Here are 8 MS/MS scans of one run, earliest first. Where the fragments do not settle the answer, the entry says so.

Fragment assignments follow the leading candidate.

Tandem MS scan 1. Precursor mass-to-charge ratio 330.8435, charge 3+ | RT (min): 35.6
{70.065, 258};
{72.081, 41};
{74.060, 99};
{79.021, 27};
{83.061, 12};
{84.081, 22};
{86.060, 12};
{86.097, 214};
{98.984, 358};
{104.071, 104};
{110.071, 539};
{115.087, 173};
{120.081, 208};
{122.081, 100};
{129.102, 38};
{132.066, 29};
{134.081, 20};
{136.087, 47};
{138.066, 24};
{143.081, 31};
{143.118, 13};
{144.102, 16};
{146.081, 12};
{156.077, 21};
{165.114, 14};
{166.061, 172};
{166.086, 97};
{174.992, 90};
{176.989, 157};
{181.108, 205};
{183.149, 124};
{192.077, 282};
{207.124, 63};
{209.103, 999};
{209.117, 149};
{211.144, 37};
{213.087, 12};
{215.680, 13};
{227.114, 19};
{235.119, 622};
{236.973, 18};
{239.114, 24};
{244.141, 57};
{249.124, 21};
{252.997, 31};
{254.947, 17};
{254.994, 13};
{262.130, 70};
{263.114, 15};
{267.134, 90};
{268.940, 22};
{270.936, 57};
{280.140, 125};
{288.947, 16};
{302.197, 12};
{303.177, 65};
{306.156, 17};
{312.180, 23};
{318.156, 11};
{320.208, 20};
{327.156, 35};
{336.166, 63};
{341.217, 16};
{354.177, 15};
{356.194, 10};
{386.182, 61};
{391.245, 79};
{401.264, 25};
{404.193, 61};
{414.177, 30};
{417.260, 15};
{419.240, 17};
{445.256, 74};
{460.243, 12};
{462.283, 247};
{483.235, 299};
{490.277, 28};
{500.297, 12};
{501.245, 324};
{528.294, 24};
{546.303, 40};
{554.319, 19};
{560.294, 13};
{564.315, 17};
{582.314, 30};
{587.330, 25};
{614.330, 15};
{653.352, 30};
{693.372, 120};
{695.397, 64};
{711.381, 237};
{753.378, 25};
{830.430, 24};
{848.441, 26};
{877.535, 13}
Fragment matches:
166.086 y1 +F
267.134 y2 +T
404.193 y3 +H
501.245 y4 +P
614.330 y5 +L
711.381 y6 +P
356.194 y6++
848.441 y7 +H
460.243 y8++ +A
143.081 b2 +AA
280.140 b3 +H
490.277 b5 +PL
587.330 b6 +P
249.124 y2-H2O
386.182 y3-H2O
483.235 y4-H2O
693.372 y6-H2O
830.430 y7-H2O
262.130 b3-H2O
115.087 a2
462.283 a5
306.156 int(AHP)
318.156 int(PHT-H2O)
336.166 int(PHT)
419.240 int(AHPL)
445.256 int(HPLP)
546.303 int(PLPHT)
70.065 imm P
74.060 imm T
86.097 imm L/I
110.071 imm H
120.081 imm F
Proposed sequence: AAHPLPHTF
Conf.: 99%
Runners-up: none

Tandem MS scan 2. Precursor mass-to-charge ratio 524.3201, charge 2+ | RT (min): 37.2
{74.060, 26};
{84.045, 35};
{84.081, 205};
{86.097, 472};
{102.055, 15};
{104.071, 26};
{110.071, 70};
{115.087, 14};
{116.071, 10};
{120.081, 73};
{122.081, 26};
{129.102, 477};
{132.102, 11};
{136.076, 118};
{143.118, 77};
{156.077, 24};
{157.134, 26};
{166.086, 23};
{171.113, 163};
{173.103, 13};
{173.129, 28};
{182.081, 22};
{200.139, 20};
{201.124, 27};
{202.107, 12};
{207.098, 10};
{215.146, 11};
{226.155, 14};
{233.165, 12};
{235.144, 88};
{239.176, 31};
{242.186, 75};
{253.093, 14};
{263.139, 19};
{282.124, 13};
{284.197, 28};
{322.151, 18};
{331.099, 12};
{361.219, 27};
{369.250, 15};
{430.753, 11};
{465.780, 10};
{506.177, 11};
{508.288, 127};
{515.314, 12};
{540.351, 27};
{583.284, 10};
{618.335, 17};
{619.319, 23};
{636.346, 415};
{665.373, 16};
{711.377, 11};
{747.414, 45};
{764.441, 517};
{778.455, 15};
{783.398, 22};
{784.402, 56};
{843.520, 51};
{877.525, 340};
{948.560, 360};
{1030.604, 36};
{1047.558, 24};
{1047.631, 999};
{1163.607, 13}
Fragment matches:
361.219 y3 +RSV
508.288 y4 +F
636.346 y5 +Q
764.441 y6 +K
877.525 y7 +I
948.560 y8 +A
171.113 b2 +VA
284.197 b3 +I
540.351 b5 +KQ
843.520 b7 +FR
465.780 b8++ +S
618.335 y5-H2O
619.319 y5-NH3
747.414 y6-NH3
430.753 y7-NH3++
143.118 a2
515.314 precursor-H2O++
1047.631 precursor
242.186 int(IK)
84.045 imm Q-NH3
84.081 imm K-NH3
86.097 imm L/I
120.081 imm F
Proposed sequence: VAIKQFRSV
Conf.: 99%
Runners-up: none

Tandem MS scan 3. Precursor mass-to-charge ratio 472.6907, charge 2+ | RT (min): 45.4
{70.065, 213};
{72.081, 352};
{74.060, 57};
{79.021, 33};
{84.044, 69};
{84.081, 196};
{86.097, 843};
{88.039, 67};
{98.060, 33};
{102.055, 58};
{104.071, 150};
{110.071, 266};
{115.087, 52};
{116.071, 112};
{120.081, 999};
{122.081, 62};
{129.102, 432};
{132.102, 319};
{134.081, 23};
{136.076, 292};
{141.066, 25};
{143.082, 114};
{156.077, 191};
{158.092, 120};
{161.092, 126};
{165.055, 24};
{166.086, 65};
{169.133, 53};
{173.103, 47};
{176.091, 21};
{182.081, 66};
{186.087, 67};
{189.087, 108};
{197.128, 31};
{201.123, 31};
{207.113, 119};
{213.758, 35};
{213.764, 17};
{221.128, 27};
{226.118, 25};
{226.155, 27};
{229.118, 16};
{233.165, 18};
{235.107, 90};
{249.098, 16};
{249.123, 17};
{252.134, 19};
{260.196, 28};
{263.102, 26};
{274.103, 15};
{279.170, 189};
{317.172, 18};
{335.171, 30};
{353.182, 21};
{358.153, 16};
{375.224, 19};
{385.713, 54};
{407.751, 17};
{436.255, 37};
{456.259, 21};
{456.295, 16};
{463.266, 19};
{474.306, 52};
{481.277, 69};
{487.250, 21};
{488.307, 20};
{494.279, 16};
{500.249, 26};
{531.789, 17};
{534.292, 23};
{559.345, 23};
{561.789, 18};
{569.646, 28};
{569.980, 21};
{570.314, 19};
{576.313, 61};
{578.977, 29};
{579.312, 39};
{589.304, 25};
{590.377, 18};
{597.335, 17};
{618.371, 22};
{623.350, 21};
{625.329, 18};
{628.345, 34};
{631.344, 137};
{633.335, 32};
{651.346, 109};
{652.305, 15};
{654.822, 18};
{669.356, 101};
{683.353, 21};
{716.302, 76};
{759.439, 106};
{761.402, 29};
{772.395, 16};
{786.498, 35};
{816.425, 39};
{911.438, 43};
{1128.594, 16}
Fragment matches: nothing assigned
Proposed sequence: none found

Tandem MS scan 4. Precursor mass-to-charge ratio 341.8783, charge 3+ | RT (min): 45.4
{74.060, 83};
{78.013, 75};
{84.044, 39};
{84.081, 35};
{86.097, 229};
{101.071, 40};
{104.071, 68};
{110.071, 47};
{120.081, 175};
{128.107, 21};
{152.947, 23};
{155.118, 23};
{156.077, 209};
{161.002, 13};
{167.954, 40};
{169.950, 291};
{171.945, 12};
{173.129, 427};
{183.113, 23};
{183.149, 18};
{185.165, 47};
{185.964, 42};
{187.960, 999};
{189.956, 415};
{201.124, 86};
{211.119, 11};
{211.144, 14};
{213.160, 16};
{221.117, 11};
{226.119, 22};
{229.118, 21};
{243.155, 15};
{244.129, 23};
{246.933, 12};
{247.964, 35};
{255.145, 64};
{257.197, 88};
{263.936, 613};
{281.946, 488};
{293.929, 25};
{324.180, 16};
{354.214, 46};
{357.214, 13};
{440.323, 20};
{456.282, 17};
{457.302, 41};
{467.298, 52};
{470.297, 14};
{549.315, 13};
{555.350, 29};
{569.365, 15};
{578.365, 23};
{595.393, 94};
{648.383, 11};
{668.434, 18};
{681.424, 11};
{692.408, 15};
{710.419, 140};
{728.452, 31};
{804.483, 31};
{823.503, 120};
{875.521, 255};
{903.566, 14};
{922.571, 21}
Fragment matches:
156.077 y1 +H
255.145 y2 +V
354.214 y3 +V
467.298 y4 +L
595.393 y5 +K
710.419 y6 +D
823.503 y7 +I
922.571 y8 +V
201.124 b2 +TV
578.365 y5-NH3
692.408 y6-H2O
183.113 b2-H2O
74.060 a1
173.129 a2
357.214 int(IDK)
440.323 int(KLVV)
456.282 int(VIDK)
470.297 int(IDKL)
84.081 imm K-NH3
86.097 imm L/I
110.071 imm H
Proposed sequence: TVIDKLVVH
Conf.: 99%
Runners-up: none

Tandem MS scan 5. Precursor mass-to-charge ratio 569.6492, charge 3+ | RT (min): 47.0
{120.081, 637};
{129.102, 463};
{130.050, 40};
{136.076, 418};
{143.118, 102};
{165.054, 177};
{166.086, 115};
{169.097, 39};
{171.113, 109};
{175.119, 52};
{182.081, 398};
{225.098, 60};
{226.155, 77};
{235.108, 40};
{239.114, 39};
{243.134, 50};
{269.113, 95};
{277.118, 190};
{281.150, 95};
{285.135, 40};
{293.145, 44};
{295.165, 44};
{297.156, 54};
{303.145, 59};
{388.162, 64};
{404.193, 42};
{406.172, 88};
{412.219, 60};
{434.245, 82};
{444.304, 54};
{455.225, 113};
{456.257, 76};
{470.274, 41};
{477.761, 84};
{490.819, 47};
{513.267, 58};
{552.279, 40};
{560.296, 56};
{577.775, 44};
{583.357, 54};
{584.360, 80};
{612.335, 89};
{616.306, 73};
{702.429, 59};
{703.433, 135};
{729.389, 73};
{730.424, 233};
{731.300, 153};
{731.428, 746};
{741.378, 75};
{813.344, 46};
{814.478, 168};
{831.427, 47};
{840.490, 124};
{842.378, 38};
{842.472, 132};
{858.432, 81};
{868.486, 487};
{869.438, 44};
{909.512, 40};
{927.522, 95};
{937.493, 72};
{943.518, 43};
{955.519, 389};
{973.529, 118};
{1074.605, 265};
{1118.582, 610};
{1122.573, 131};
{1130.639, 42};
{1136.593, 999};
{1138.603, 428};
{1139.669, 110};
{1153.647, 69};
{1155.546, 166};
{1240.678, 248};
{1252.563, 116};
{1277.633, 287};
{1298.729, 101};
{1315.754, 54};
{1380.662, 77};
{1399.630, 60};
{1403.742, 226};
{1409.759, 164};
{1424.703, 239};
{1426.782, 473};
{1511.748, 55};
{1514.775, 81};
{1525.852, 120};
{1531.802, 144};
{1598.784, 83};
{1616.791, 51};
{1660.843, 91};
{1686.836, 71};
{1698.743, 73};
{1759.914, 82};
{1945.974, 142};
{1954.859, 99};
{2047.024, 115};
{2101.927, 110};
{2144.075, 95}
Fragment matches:
182.081 y1 +Y
281.150 y2 +V
560.296 y9++
226.155 b2 +KP
1130.639 b9
1298.729 b11 +PA
1426.782 b12 +Q
1525.852 b13 +V
1409.759 b12-NH3
136.076 imm Y
Proposed sequence: KPAKYWKLDPAQVY
Conf.: 90%
Runners-up: none
Likely interfering peptide: RAIELFHSY/2 at m/z 568.30, with y2 269.113, y3 406.172, b4 470.274, b5 583.357, b6 730.424

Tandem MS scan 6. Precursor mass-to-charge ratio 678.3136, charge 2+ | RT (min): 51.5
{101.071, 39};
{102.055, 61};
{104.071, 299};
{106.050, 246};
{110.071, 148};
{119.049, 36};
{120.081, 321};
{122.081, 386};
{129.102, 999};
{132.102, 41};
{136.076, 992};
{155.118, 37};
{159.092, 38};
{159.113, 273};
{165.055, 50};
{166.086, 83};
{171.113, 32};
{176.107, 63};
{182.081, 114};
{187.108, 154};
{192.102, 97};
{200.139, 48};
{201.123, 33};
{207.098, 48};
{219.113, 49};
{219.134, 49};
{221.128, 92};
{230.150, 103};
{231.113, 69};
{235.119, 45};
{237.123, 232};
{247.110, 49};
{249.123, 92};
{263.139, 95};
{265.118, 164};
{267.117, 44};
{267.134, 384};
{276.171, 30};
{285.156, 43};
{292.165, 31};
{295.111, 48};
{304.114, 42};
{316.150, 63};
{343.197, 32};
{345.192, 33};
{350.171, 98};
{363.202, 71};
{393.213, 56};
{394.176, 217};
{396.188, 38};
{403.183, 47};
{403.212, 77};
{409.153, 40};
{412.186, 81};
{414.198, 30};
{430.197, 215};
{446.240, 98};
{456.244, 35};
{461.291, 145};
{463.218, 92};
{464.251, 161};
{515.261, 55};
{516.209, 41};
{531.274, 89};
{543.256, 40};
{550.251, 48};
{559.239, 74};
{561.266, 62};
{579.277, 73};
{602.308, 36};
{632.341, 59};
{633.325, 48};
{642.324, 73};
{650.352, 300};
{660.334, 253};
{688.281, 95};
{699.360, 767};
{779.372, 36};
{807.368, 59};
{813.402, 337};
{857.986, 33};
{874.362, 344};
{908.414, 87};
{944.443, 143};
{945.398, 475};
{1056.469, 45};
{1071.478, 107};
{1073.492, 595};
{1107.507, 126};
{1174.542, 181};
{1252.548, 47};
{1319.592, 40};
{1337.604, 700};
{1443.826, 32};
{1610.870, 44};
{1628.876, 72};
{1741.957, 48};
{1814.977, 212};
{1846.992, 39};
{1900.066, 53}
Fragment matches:
247.110 y2 +PM
403.212 y3 +R
531.274 y4 +Q
602.308 y5 +A
699.360 y6 +P
813.402 y7 +N
944.443 y8 +M
1107.507 y9 +Y
249.123 b2 +FT
412.186 b3 +Y
231.113 b2-H2O
394.176 b3-H2O
221.128 a2
409.153 int(YMN)
101.071 imm Q
120.081 imm F
136.076 imm Y
Proposed sequence: FTYMNPAQRPM
Conf.: 99%
Runners-up: none

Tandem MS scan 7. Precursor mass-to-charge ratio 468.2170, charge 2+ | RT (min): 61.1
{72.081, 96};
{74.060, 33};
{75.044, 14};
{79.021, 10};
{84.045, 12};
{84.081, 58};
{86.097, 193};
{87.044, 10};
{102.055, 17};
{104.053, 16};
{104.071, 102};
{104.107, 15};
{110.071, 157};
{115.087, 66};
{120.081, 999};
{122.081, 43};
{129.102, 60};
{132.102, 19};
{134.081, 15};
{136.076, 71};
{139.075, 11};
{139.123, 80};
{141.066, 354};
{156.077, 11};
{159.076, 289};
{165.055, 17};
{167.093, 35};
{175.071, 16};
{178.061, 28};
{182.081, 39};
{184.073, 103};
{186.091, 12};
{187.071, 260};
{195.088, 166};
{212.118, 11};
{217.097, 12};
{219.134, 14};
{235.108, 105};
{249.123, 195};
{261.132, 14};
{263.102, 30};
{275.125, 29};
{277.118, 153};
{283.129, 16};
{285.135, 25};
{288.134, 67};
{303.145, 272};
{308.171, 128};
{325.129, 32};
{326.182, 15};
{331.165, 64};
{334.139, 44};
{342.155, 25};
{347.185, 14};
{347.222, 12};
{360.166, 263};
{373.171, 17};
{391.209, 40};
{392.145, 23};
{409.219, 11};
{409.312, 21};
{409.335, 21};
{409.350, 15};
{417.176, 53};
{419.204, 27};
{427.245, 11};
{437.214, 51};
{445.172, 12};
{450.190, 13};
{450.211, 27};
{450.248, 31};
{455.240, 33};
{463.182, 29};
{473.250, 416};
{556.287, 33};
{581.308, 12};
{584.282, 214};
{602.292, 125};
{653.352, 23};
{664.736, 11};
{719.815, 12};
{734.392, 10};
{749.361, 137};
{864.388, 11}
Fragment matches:
303.145 y2 +HF
360.166 y3 +G
473.250 y4 +I
602.292 y5 +E
749.361 y6 +F
864.388 y7 +D
187.071 b2 +AD
334.139 b3 +F
463.182 b4 +E
285.135 y2-H2O
342.155 y3-H2O
455.240 y4-H2O
584.282 y5-H2O
445.172 b4-H2O
159.076 a2
167.093 int(GH-CO)
195.088 int(GH)
235.108 int(DF-CO)
249.123 int(FE-CO)
263.102 int(DF)
277.118 int(FE)
308.171 int(IGH)
392.145 int(DFE)
437.214 int(EIGH)
84.045 imm E-H2O
86.097 imm L/I
102.055 imm E
110.071 imm H
120.081 imm F
Proposed sequence: ADFEIGHF
Conf.: 98%
Runners-up: none

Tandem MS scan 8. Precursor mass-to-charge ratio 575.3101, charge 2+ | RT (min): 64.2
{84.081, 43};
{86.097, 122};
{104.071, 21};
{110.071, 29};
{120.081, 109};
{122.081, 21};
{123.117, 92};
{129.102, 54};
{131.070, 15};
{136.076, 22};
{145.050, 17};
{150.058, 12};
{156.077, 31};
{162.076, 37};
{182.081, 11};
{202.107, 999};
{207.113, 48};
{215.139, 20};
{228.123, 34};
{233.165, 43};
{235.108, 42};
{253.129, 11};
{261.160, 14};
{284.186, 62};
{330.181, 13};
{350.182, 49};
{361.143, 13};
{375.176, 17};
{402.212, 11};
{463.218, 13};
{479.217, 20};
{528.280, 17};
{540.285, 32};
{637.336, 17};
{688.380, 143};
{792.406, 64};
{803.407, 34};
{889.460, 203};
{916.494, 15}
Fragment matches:
156.077 y1 +H
253.129 y2 +P
350.182 y3 +P
792.406 y7
889.460 y8 +P
261.160 b2 +FL
233.165 a2
540.285 int(PPMTL)
637.336 int(PPMTLP)
86.097 imm L/I
110.071 imm H
120.081 imm F
Proposed sequence: FLPPMTLPPH
Conf.: 90%
Runners-up: none

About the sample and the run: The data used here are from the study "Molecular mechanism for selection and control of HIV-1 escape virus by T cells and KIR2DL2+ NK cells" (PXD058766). Organisms in this study: Homo sapiens and Human immunodeficiency virus 1. HLA class I-peptide complexes immunoprecipitated with W6/32 from infected cells, acid-eluted, RP-HPLC pre-fractionated into odd/even pools; nanoLC C18 60 min gradient, Q Exactive HF-X DDA, HCD. Sample conditions: strain: CD4.221-C*12:02; material: B lymphoblastoid cells; treatment: HIV-1 NL4-3 PolV472A infection; genotype: virus Pol V472A mutant; time: 3 days post infection; extract: HLA class I peptides (W6/32 immunoprecipitation); fraction: odd fraction pool. Prep note: protease digestion skipped.